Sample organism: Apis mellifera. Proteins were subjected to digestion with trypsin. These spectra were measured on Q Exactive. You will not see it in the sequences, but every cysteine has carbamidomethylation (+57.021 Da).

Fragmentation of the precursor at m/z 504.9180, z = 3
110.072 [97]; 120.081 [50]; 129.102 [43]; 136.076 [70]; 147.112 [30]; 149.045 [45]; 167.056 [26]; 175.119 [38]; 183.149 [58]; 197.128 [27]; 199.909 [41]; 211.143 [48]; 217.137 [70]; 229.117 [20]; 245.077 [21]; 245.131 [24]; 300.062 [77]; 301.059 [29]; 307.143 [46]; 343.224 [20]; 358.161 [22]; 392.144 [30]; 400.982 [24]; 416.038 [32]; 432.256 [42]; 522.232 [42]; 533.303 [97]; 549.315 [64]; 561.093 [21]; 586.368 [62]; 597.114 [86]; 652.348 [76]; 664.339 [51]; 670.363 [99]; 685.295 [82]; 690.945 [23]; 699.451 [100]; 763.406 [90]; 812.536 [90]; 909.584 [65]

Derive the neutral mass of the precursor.
1511.732 Da = 3 × (m/z − 1.00728).

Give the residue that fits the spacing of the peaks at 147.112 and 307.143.
A gap of 160.031 fits cysteine (C) with carbamidomethylation, residue mass 160.031.

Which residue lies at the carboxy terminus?
Lysine (K).

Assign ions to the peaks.
y1 147.112, y2 307.143, y4 522.232, y5 685.295, b2 229.117, b3 358.161, y1-H2O 129.102, imm F 120.081, imm Y 136.076

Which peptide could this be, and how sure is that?
LDEFLPIYSQCK - very strong

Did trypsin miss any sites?
Count: 0.

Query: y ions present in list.
y1, y2, y4 and y5.

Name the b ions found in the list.
b2 and b3.